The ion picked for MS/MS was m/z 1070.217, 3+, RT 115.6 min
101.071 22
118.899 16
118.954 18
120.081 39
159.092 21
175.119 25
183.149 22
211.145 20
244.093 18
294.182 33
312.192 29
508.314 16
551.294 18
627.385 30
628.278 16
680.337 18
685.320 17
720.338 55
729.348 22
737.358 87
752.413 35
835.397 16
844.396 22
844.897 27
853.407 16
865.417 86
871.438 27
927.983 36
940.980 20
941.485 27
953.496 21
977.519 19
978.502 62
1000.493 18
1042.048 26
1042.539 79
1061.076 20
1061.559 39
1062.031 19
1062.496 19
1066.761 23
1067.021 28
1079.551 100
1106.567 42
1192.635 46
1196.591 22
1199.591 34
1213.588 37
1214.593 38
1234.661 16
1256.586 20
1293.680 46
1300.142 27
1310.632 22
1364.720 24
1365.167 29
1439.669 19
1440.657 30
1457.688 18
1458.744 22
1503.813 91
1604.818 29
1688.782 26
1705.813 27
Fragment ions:
* 175.119 = y1 +R
* 551.294 = y4 +YNV
* 680.337 = y5 +E
* 737.358 = y6 +G
* 865.417 = y7 +Q
* 978.502 = y8 +L
* 1079.551 = y9 +T
* 1192.635 = y10 +I
* 1293.680 = y11 +T
* 1503.813 = y13 +PL
* 752.413 = y13++
* 1457.688 = b12
* 729.348 = b12++
* 1705.813 = b14 +FT
* 853.407 = b14++
* 720.338 = y6-NH3
* 1458.744 = y25-NH3++
* 685.320 = b11-NH3++
* 1439.669 = b12-H2O
* 1440.657 = b12-NH3
* 1688.782 = b14-NH3
* 844.396 = b14-H2O++
* 844.897 = b14-NH3++
* 101.071 = a1
* 1604.818 = precursor++
* 183.149 = int. PL-CO
* 211.145 = int. PL
* 244.093 = int. QD
* 294.182 = int. TPL-H2O
* 312.192 = int. TPL
* 120.081 = imm(F)
Leading candidate: QFQNQDIFHDLAFTPLTITLQGEYNVR (prob. 0.90)
PTMs: none | Elemental formula: C146H218N38O44 | Calculated monoisotopic mass: 3207.5989 Da | Bond coverage: 11 of 26 | Neutral mass: 3207.629 Da

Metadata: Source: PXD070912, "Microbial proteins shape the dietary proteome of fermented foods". Sample conditions: material: tempeh; extract: SDS lysate, S-Trap tryptic peptides. The peptides result from digestion with trypsin. Fragmentation: HCD; instrument: Orbitrap Exploris 480.